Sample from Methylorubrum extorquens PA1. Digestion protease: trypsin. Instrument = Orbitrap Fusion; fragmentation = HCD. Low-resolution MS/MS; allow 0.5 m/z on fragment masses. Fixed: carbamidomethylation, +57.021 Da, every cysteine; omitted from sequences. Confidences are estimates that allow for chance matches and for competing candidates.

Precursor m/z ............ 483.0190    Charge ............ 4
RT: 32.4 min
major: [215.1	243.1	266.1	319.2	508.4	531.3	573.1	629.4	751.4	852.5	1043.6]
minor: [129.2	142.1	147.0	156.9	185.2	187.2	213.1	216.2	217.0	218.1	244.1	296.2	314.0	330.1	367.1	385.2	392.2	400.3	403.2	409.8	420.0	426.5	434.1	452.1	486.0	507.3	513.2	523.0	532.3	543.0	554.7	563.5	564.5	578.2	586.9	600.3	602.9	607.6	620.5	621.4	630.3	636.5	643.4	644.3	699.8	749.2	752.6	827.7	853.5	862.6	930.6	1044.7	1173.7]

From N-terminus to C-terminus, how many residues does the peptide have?
18 residues in total.

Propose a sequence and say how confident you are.
IESEEKTKGGIIIPDTAK (99%)

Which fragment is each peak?
mz,ion
147.0,y1
215.1,a2
218.1,y2
243.1,b2
266.1,y5(2+)
319.2,y3
330.1,b3
434.1,y4
513.2,y5-18
531.3,y5
532.3,y5 M+1
586.9,b11(2+)
607.6,y12(2+)
643.4,b12(2+)
644.3,y6
699.8,b13(2+)
852.5,y8-18